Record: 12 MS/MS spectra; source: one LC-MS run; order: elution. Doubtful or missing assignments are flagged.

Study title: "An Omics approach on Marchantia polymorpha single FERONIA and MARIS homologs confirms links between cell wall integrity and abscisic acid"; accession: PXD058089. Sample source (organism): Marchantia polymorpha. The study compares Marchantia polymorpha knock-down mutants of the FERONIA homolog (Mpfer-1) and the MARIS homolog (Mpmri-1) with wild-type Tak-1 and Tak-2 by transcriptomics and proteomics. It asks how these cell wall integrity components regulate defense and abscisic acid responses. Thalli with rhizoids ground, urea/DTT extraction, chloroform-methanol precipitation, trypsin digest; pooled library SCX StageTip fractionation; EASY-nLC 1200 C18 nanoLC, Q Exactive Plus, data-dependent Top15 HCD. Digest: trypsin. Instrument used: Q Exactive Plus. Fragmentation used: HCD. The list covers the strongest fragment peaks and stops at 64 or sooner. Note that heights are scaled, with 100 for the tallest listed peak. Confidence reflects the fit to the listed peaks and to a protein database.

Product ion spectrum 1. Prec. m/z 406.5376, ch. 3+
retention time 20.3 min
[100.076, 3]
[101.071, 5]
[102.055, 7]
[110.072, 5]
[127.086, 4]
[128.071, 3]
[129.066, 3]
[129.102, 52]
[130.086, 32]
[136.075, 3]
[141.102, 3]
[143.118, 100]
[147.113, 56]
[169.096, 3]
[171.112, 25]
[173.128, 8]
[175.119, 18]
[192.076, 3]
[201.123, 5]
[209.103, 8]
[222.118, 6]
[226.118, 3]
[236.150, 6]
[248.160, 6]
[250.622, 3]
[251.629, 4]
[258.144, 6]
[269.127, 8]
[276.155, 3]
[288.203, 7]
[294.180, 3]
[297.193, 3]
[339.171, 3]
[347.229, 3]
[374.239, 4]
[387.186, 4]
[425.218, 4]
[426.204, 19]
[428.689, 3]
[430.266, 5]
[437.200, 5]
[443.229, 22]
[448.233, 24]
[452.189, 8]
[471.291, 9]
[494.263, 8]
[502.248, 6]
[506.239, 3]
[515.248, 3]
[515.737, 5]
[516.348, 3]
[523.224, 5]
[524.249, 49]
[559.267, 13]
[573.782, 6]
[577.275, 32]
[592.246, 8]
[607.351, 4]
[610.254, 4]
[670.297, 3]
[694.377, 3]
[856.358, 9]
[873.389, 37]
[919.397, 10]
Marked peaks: 102.055 = imm. E; 110.072 = imm. H; 129.102 = y_1-H2O; 130.086 = y_1-NH3; 147.113 = y_1; 209.103 = b_2; 248.160 = y_2; 347.229 = y_3; 430.266 = y_4-CH4SO; 452.189 = b_5; 494.263 = y_4; 523.224 = b_6; 592.246 = b_7-H2O; 607.351 = y_5; 610.254 = b_7; 694.377 = y_6
Possible sequences: {"AHGGEASIM[Oxidation]VTK as its M+1 isotope": "confident, 99%"}
Organism: Marchantia polymorpha

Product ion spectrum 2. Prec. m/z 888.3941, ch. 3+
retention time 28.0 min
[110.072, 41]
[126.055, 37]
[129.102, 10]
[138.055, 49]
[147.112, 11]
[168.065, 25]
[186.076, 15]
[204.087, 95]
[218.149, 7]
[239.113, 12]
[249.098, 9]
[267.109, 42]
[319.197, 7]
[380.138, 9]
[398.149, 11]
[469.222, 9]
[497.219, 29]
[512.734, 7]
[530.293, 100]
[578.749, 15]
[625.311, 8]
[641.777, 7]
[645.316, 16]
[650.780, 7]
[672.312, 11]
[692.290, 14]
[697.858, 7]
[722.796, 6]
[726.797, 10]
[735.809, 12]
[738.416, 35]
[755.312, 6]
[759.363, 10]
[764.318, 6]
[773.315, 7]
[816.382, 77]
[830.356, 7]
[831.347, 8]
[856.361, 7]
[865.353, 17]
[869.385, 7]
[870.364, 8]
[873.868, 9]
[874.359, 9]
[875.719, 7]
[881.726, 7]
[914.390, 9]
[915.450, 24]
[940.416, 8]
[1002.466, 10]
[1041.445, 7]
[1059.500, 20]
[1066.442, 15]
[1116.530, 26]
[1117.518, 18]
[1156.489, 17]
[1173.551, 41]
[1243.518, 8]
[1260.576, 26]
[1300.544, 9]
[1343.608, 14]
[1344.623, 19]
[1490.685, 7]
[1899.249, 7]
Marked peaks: 110.072 = imm. H; 129.102 = y_1-H2O; 147.112 = y_1; 218.149 = y_2; 239.113 = a_2; 249.098 = b_2-H2O; 267.109 = b_2; 319.197 = y_3; 380.138 = b_3-H2O; 398.149 = b_3; 469.222 = a_4; 497.219 = b_4; 530.293 = y_5; 578.749 = b_10(2+); 625.311 = b_5; 641.777 = b_12-H2O(2+); 645.316 = y_6; 650.780 = b_12(2+); 672.312 = y_15-H2O(2+); 692.290 = b_13-H2O(2+); 735.809 = b_14-H2O(2+); 759.363 = y_7; 764.318 = b_15-H2O(2+); 773.315 = b_15(2+); 816.382 = y_8; 830.356 = b_17(2+); 865.353 = b_18-NH3(2+); 869.385 = b_7; 873.868 = b_18(2+); 881.726 = prec-H2O(3+); 914.390 = b_19-H2O(2+); 915.450 = y_9; 940.416 = b_8; 1059.500 = y_11; 1066.442 = b_22(2+); 1116.530 = y_12; 1156.489 = b_10; 1173.551 = y_13; 1243.518 = b_11; 1260.576 = y_14; 1300.544 = b_12; 1343.608 = y_15-H2O; 1344.623 = y_15-H2O 13C
Possible sequences: {"HEMVKDEATDSGTSGGGSVGNDPNTAK as its M+2 isotope": "confident, 99%"}

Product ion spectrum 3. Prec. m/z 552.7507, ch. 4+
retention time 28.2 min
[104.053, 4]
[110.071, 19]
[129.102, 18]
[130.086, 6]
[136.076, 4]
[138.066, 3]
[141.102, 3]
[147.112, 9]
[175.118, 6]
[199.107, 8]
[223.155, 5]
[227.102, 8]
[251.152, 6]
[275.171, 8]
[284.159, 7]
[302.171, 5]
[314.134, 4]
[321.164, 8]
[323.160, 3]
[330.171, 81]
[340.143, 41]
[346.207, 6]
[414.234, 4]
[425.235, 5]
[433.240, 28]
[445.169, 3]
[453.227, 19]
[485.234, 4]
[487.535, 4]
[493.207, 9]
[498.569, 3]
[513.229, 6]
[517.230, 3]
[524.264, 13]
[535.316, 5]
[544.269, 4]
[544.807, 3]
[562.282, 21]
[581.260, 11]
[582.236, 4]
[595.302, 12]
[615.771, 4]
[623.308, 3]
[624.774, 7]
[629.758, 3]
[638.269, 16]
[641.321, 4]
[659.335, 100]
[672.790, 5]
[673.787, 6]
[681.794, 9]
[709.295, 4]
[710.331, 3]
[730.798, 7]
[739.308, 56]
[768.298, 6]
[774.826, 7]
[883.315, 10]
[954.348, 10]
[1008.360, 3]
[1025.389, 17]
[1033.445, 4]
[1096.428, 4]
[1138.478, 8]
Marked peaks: 104.053 = imm. M; 110.071 = imm. H; 129.102 = y_1-H2O; 130.086 = y_1-NH3; 147.112 = y_1; 199.107 = internal PE-CO; 223.155 = internal HI-CO; 227.102 = internal PE; 251.152 = internal HI; 275.171 = y_3; 314.134 = internal PES; 321.164 = y_7-H2O(2+); 330.171 = y_7(2+); 340.143 = b_3; 346.207 = y_4; 425.235 = a_4; 433.240 = y_5; 445.169 = internal QSND; 453.227 = b_4; 493.207 = b_14(3+); 513.229 = internal PESAGA; 517.230 = b_10(2+); 524.264 = b_5; 544.269 = y_6-H2O; 562.282 = y_6; 581.260 = b_11(2+); 595.302 = b_6; 615.771 = b_12-H2O(2+); 624.774 = b_12(2+); 641.321 = y_7-H2O; 659.335 = y_7; 672.790 = b_13-H2O(2+); 681.794 = b_13(2+); 710.331 = b_7; 730.798 = b_14-NH3(2+); 739.308 = b_14(2+); 774.826 = b_15(2+); 1033.445 = b_10
Possible sequences: {"MAHIAAN[Deamidated]GEHQSNDAPESAGAK as its M+1 isotope": "probable, 90%"}

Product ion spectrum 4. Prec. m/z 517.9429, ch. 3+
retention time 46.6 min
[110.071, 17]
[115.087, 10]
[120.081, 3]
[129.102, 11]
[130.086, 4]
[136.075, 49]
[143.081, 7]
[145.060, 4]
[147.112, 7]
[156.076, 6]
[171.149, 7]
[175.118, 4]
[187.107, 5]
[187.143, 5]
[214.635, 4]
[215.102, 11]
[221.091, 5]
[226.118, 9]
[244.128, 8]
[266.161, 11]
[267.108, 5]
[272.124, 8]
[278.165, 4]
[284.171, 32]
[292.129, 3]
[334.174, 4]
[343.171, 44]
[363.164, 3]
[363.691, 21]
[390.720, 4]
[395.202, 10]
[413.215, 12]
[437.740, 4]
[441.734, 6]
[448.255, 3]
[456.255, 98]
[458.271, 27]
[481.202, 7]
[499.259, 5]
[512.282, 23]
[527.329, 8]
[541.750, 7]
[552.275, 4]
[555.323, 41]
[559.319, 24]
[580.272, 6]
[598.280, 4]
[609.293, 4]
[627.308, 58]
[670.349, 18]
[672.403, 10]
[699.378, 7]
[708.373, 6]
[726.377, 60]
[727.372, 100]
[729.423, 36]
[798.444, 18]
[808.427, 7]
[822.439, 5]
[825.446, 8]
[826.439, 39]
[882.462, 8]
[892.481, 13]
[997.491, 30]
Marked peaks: 110.071 = imm. H; 129.102 = y_1-H2O; 130.086 = y_1-NH3; 147.112 = y_1; 187.107 = internal VN[Deamidated]-CO; 215.102 = internal VN[Deamidated]; 266.161 = y_2-H2O; 267.108 = internal EH; 272.124 = internal VN[Deamidated]G; 278.165 = b_5(2+); 284.171 = y_2; 343.171 = b_3; 363.691 = y_6(2+); 395.202 = y_3-H2O; 413.215 = y_3; 441.734 = y_8(2+); 456.255 = b_4; 481.202 = internal DVEH; 512.282 = y_4; 527.329 = a_5; 555.323 = b_5; 609.293 = y_5-H2O; 627.308 = y_5; 670.349 = b_6; 699.378 = a_7; 726.377 = y_6; 727.372 = b_7; 798.444 = a_8; 808.427 = b_8-H2O; 825.446 = y_7; 826.439 = b_8; 882.462 = y_8; 997.491 = y_9
Possible sequences: {"RADIVN[Deamidated]GVVDVEHK": "confident, 99%"}

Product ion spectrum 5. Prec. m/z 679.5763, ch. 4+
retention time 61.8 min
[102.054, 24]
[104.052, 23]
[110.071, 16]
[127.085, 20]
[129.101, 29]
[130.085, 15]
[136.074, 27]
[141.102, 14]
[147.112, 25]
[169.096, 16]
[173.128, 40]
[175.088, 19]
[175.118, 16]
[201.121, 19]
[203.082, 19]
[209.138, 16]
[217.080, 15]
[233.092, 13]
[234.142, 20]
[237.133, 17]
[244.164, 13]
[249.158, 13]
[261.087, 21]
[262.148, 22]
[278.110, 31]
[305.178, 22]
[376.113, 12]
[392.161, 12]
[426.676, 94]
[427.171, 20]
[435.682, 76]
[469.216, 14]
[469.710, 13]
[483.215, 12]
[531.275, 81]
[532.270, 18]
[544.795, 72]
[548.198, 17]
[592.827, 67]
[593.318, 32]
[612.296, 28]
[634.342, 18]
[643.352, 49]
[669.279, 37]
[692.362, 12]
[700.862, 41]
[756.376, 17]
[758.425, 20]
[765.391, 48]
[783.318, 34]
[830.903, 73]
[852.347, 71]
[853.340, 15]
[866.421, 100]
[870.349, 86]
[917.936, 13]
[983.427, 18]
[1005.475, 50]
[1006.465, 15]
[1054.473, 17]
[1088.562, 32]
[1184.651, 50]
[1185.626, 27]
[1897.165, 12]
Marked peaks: 102.054 = imm. E; 104.052 = imm. M; 110.071 = imm. H; 129.101 = y_1-H2O; 130.085 = y_1-NH3; 147.112 = y_1; 173.128 = internal SL-CO; 175.088 = internal AM-CO; 201.121 = internal SL; 203.082 = internal AM; 209.138 = a_2; 217.080 = internal SE; 233.092 = internal ME-CO; 234.142 = y_2; 237.133 = b_2; 261.087 = internal ME; 305.178 = y_3; 376.113 = internal MED; 392.161 = b_7(2+); 426.676 = b_8-H2O(2+); 427.171 = b_8-NH3(2+); 435.682 = b_8(2+); 483.215 = b_9-H2O(2+); 531.275 = y_5; 592.827 = y_11(2+); 634.342 = y_12-H2O(2+); 643.352 = y_12(2+); 669.279 = b_6; 692.362 = y_13-NH3(2+); 700.862 = y_13(2+); 756.376 = y_14-H2O(2+); 758.425 = y_7; 765.391 = y_14(2+); 783.318 = b_7; 830.903 = y_15(2+); 852.347 = b_8-H2O; 853.340 = b_8-NH3; 866.421 = y_16(2+); 870.349 = b_8; 983.427 = b_9; 1054.473 = b_10; 1184.651 = y_11
Possible sequences: {"HVSESENSLAMEDTPTEVKVPEASK as its M+1 isotope": "confident, 99%"}

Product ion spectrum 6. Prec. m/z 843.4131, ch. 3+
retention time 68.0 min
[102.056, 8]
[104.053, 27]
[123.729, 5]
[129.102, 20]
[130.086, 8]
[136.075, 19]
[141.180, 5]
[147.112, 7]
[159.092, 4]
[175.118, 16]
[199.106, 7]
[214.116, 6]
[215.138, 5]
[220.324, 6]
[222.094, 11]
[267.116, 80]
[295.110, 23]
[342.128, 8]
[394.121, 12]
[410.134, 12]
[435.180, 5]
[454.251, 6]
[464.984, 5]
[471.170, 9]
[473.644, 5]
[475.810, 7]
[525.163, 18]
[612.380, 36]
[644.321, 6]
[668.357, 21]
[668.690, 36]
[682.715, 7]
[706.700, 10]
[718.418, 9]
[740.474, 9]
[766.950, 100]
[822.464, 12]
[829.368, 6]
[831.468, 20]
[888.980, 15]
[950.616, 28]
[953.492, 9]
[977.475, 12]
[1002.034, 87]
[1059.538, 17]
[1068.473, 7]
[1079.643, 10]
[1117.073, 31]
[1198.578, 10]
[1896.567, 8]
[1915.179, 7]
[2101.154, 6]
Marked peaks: 102.056 = imm. E; 104.053 = imm. M; 136.075 = imm. Y; 175.118 = y_1; 267.116 = a_2; 295.110 = b_2; 342.128 = internal DPE; 394.121 = internal YDD; 410.134 = b_3; 471.170 = internal PEDE; 475.810 = y_9(2+); 525.163 = b_4; 612.380 = y_6; 706.700 = y_19(3+); 718.418 = y_13(2+); 740.474 = y_7; 766.950 = y_14(2+); 822.464 = y_15-H2O(2+); 831.468 = y_15(2+); 888.980 = y_16(2+); 950.616 = y_9; 953.492 = y_17(2+); 1002.034 = y_18(2+); 1059.538 = y_19(2+); 1079.643 = y_10; 1117.073 = y_20(2+); 1198.578 = y_21(2+)
Possible sequences: {"MYDDPEDEPPMKEPLKPVAAVR as its M+1 isotope": "confident, 99%"}
Organism: Marchantia polymorpha

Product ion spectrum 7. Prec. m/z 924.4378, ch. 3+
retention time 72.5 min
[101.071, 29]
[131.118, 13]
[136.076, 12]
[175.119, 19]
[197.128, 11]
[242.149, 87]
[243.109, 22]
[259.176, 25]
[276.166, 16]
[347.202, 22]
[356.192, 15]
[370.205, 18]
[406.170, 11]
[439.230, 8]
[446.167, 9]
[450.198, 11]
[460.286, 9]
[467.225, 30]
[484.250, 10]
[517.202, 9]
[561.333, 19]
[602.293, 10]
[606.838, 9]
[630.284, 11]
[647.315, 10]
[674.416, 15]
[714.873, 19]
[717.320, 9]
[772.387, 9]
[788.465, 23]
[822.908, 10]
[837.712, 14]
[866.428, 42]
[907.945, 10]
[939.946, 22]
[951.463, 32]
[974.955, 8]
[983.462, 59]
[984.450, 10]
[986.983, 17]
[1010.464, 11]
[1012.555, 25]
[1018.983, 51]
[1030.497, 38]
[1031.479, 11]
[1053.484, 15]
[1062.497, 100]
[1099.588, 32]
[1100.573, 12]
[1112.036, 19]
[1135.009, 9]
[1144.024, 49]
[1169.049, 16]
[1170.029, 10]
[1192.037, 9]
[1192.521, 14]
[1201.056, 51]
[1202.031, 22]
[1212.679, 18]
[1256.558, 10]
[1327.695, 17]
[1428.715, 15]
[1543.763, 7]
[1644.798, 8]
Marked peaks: 101.071 = a_2; 136.076 = imm. Y; 175.119 = y_1; 242.149 = b_3; 243.109 = internal QN; 276.166 = y_2; 347.202 = y_3; 356.192 = internal LQN; 370.205 = b_4; 406.170 = internal QNY; 460.286 = y_4; 467.225 = b_5-NH3; 484.250 = b_5; 561.333 = y_5; 606.838 = y_11(2+); 630.284 = b_6-NH3; 647.315 = b_6; 674.416 = y_6; 714.873 = y_13(2+); 717.320 = b_7-NH3; 772.387 = y_14(2+); 788.465 = y_7; 822.908 = y_15(2+); 866.428 = y_16(2+); 907.945 = y_17-CH4SO(2+); 939.946 = y_17(2+); 951.463 = y_18-CH4SO(2+); 974.955 = y_18-NH3(2+); 983.462 = y_18(2+); 986.983 = y_19-CH4SO(2+); 1010.464 = y_19-NH3(2+); 1012.555 = y_9; 1018.983 = y_19(2+); 1030.497 = y_20-CH4SO(2+); 1053.484 = y_20-H2O(2+); 1062.497 = y_20(2+); 1099.588 = y_10; 1135.009 = y_21-H2O(2+); 1144.024 = y_21(2+); 1169.049 = y_22-CH4SO(2+); 1192.037 = y_22-H2O(2+); 1192.521 = y_22-NH3(2+); 1201.056 = y_22(2+); 1212.679 = y_11; 1256.558 = y_23-NH3(2+); 1327.695 = y_12; 1543.763 = y_14; 1644.798 = y_15
Possible sequences: {"GALQNYSASM[Oxidation]STDTDLSSHNLTLATR as its M+1 isotope": "confident, 99%"}

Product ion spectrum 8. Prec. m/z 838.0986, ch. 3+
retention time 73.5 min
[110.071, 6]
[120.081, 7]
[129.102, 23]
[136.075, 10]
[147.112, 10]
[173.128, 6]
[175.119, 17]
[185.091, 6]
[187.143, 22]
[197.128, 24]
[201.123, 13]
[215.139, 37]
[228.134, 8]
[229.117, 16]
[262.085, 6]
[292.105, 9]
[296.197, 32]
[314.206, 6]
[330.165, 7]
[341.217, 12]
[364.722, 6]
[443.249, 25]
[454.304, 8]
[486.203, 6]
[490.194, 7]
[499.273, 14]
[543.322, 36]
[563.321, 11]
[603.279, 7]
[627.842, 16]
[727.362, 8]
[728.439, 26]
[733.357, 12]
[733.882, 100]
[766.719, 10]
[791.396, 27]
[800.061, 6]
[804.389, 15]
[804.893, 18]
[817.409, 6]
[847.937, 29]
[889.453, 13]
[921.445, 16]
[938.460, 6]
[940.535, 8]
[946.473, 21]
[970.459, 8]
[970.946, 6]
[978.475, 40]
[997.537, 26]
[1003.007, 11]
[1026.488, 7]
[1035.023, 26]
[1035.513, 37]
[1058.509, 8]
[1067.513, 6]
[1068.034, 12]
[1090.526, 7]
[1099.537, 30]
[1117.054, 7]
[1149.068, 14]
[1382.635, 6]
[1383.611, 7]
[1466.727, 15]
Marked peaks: 173.128 = internal TV-CO; 175.119 = y_1; 187.143 = a_2; 197.128 = b_2-H2O; 201.123 = internal TV; 215.139 = b_2; 228.134 = internal LN; 229.117 = internal VE; 262.085 = internal NM[Oxidation]; 296.197 = b_3-H2O; 314.206 = b_3; 330.165 = internal TVE; 364.722 = y_7(2+); 443.249 = b_4; 490.194 = internal NM[Oxidation]LD; 499.273 = y_10(2+); 543.322 = y_5; 563.321 = y_11(2+); 627.842 = y_12(2+); 728.439 = y_7; 733.357 = y_20(3+); 733.882 = y_14(2+); 791.396 = y_15(2+); 800.061 = y_22(3+); 817.409 = b_7; 847.937 = y_16(2+); 889.453 = y_17-CH4SO(2+); 921.445 = y_17(2+); 946.473 = y_18-CH4SO(2+); 978.475 = y_18(2+); 997.537 = y_10; 1035.023 = y_19(2+); 1090.526 = y_20-H2O(2+); 1099.537 = y_20(2+); 1117.054 = b_21-NH3(2+); 1149.068 = y_21(2+)
Possible sequences: {"LTVELNM[Oxidation]LDPDEKGPDGKPLASR as its M+1 isotope": "confident, 99%"}
Organism: Marchantia polymorpha

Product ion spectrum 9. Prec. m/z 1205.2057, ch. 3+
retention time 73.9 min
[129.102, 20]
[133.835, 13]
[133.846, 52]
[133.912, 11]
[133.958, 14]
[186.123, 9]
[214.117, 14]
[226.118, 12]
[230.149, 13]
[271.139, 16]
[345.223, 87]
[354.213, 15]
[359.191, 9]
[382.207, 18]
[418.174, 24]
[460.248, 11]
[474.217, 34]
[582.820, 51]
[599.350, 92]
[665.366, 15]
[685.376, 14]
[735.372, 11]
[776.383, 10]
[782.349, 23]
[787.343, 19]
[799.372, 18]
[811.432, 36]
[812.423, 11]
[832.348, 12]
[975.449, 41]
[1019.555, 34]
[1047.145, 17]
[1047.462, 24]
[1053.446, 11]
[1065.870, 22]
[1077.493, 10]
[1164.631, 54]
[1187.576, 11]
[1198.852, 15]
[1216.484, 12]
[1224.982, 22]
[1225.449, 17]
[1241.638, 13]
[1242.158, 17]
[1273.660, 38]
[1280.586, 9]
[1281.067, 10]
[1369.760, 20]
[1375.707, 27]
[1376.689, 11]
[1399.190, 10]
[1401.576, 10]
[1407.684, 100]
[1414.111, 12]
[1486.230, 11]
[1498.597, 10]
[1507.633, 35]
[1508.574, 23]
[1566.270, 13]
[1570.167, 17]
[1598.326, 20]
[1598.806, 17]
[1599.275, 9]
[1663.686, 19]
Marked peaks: 129.102 = y_1-H2O; 226.118 = internal PGA; 230.149 = b_2; 354.213 = internal PGAK; 359.191 = b_3; 382.207 = internal PLNG; 474.217 = b_4; 582.820 = y_12(2+); 599.350 = y_6; 776.383 = y_15(2+); 787.343 = b_7; 811.432 = y_8; 832.348 = b_14(2+); 975.449 = y_19(2+); 1053.446 = b_9; 1077.493 = y_21(2+); 1164.631 = y_12; 1198.852 = prec-H2O(3+); 1216.484 = b_21-NH3(2+); 1224.982 = b_21(2+); 1280.586 = y_24(2+); 1401.576 = b_25(2+); 1498.597 = b_13-H2O; 1507.633 = b_27(2+); 1663.686 = b_14
Possible sequences: {"TKEDPTDEHYGWGFPADDEEEPGAKPDPLNGAK as its M+1 isotope": "probable, 90%"}
Organism: Marchantia polymorpha

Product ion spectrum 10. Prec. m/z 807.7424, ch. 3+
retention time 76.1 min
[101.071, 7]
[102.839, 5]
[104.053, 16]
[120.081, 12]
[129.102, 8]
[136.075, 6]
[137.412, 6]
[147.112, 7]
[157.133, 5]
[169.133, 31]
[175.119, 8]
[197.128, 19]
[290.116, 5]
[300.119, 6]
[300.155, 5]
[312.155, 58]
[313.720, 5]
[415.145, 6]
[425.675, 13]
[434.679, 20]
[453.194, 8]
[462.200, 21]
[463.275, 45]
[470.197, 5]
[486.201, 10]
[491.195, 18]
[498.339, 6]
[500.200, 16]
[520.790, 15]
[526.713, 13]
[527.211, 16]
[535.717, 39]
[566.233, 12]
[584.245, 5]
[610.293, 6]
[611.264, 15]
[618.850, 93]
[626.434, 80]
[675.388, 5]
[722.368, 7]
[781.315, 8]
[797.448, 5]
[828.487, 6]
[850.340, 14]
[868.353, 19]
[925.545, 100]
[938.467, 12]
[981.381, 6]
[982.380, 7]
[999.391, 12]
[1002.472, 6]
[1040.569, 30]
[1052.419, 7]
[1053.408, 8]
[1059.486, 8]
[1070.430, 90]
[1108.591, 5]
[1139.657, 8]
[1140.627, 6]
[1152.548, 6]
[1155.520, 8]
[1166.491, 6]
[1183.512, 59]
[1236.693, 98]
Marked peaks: 101.071 = imm. Q; 104.053 = imm. M; 129.102 = y_1-H2O; 147.112 = y_1; 169.133 = internal PV-CO; 197.128 = internal PV; 290.116 = internal SMA; 300.119 = internal DPS; 312.155 = internal PVD; 313.720 = y_5(2+); 415.145 = internal DPSD; 425.675 = b_8-H2O(2+); 434.679 = b_8(2+); 463.275 = y_8(2+); 491.195 = b_9-H2O(2+); 500.200 = b_9(2+); 520.790 = y_9(2+); 526.713 = b_10-H2O(2+); 527.211 = b_10-NH3(2+); 535.717 = b_10(2+); 566.233 = b_5; 611.264 = internal PVDPSD; 618.850 = y_11(2+); 626.434 = y_5; 675.388 = y_12(2+); 781.315 = b_7; 828.487 = y_7; 850.340 = b_8-H2O; 868.353 = b_8; 925.545 = y_8; 981.381 = b_9-H2O; 982.380 = b_9-H2O 13C; 999.391 = b_9; 1040.569 = y_9; 1052.419 = b_10-H2O; 1053.408 = b_10-NH3; 1070.430 = b_10; 1155.520 = a_11; 1166.491 = b_11-NH3; 1183.512 = b_11; 1236.693 = y_11
Possible sequences: {"N[Deamidated]GQHQSQSMAIPVDPSDPLLRK as its M+2 isotope": "probable, 85%"}
Organism: Marchantia polymorpha

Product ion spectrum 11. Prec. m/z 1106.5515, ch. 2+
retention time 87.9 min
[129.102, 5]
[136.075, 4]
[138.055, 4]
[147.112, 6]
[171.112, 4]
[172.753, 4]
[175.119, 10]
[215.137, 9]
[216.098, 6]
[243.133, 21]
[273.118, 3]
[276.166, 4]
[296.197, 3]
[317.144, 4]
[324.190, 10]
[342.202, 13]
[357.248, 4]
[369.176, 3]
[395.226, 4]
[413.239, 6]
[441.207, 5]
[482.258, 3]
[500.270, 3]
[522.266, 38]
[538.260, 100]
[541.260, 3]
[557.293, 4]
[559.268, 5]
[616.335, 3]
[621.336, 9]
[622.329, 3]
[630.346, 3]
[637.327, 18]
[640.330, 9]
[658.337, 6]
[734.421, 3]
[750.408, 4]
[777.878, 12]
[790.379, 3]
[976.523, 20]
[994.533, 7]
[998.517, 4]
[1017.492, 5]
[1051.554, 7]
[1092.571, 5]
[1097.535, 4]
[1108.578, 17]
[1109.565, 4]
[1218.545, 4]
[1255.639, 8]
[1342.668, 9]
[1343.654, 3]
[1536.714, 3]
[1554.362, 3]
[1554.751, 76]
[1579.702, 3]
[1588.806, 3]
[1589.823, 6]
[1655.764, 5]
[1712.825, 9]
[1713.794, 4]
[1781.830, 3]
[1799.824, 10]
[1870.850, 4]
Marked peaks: 136.075 = imm. Y; 171.112 = internal VA; 175.119 = y_1; 215.137 = a_2; 216.098 = internal ASG; 243.133 = b_2; 317.144 = internal ASGT; 324.190 = b_3-H2O; 342.202 = b_3; 395.226 = b_4-H2O; 413.239 = b_4; 482.258 = b_5-H2O; 500.270 = b_5; 538.260 = y_4; 557.293 = b_6; 630.346 = a_7; 637.327 = y_5; 640.330 = b_7-H2O; 658.337 = b_7; 750.408 = y_6; 777.878 = y_14(2+); 976.523 = y_8-H2O; 994.533 = y_8; 1051.554 = y_9; 1097.535 = prec-H2O(2+); 1108.578 = y_10; 1218.545 = b_13; 1255.639 = y_11; 1342.668 = y_12; 1554.751 = y_14; 1712.825 = y_16; 1781.830 = y_17-H2O
Possible sequences: {"ELVASGTPDSFGGPFLVP[Oxidation]SYR": "possible, 45%", "ELVASGTPDSFGGP[Oxidation]FLVPSYR": "unlikely, 5%"}
Localization is not certain.

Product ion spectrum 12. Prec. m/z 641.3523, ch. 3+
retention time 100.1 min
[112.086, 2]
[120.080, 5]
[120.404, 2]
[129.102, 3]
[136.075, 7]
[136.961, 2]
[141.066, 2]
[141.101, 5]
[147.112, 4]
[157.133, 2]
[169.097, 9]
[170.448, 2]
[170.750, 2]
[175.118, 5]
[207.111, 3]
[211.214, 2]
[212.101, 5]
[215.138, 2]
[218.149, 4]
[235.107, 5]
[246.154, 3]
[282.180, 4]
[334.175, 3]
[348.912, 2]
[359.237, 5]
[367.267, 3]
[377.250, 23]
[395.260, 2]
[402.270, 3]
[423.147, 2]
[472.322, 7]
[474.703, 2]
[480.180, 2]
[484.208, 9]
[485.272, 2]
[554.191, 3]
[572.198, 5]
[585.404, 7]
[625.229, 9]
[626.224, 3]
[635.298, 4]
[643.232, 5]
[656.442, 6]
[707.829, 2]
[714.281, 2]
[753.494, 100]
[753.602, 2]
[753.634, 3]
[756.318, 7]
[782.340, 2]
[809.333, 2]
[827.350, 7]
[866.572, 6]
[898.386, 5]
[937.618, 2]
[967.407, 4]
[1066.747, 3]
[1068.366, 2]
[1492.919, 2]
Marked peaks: 112.086 = imm. R-NH3; 136.075 = imm. Y; 141.101 = internal PA-CO; 169.097 = internal PA; 175.118 = y_1; 207.111 = a_2; 235.107 = b_2; 246.154 = y_2; 282.180 = internal AIP; 334.175 = b_3; 359.237 = y_3; 377.250 = y_7(2+); 395.260 = internal IPAL; 472.322 = y_4; 554.191 = b_5-H2O; 572.198 = b_5; 585.404 = y_5; 625.229 = b_6-H2O; 643.232 = b_6; 656.442 = y_6; 753.494 = y_7; 756.318 = b_7; 809.333 = b_8-H2O; 827.350 = b_8; 866.572 = y_8; 898.386 = b_9; 937.618 = y_9; 967.407 = b_10-H2O
Possible sequences: {"YAVC[Trioxidation]SALAASAIPALLLAR": "probable, 90%"}
Organism: Marchantia polymorpha